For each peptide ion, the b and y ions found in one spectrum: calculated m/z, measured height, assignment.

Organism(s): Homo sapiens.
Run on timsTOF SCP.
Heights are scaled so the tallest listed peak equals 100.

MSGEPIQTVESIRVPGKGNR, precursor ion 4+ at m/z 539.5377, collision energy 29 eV
(770.931 100.00) "y14^2+",
(706.902 81.84) "y13^2+",
(615.281 71.44) "b6",
(531.300 64.94) "y5",
(346.183 63.62) "y3",
(876.000 59.72) "y16^2+",
(502.197 58.45) "b5",
(883.522 33.76) "y8",
(628.353 31.18) "y6",
(606.844 28.56) "y11^2+"

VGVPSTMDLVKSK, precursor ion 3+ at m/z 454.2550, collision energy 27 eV
(553.300 100.00) "y10^2+",
(461.308 30.57) "y4",
(602.834 30.57) "y11^2+",
(234.145 29.93) "y2",
(362.240 28.66) "y3",
(787.365 26.76) "b8",
(574.392 26.12) "y5",
(921.507 20.39) "y8",
(820.460 15.92) "y7",
(256.166 14.65) "b3",
(1008.539 12.10) "y9",
(689.419 7.01) "y6"

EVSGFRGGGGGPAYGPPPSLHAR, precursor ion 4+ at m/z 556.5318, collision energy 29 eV
(583.331 100.00) "y5",
(340.696 91.06) "y6^2+",
(389.222 84.81) "y7^2+",
(680.384 82.13) "y6",
(547.791 71.44) "y10^2+",
(437.748 65.19) "y8^2+",
(496.299 50.88) "y4",
(373.172 44.65) "b4",
(777.437 43.75) "y7",
(1129.538 41.97) "b13",
(931.511 35.72) "y9",
(466.259 29.47) "y9^2+",
(790.384 29.47) "b8",
(961.449 25.00) "b11",
(1165.611 23.22) "y11",
(733.363 21.42) "b7",
(383.215 17.86) "y3",
(874.489 16.08) "y8"